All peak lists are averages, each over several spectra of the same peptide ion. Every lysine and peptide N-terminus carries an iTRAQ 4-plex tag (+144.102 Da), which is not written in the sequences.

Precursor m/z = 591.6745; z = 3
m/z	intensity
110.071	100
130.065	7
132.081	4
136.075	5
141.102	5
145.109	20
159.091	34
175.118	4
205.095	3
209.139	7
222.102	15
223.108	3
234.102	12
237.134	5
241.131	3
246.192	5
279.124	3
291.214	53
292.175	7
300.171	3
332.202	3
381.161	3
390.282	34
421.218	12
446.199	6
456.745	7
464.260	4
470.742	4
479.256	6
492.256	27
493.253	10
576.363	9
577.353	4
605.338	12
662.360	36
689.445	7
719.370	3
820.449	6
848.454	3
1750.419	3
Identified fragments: 110.071 -> Imm-H | 145.109 -> cleaved tag | 159.091 -> Imm-W | 209.139 -> HV-CO internal | 237.134 -> HV internal | 291.214 -> y1 | 292.175 -> b1 | 300.171 -> IW internal | 381.161 -> GWH internal | 390.282 -> y2 | 421.218 -> b2 | 464.260 -> a3 | 492.256 -> b3 | 493.253 -> b7²⁺ | 576.363 -> y3 | 577.353 -> a4 | 605.338 -> b4 | 662.360 -> b5 | 689.445 -> y4
Possible identities:
#1 FEALGWHVIWVK 99%
Modified residues: only the fixed ones; Matched intensity: 78%; Cleavages seen: 10 of 11; Residues whose order the peaks leave open: W6-H7

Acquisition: Taxonomy: Arabidopsis thaliana. Fragmentation type: HCD.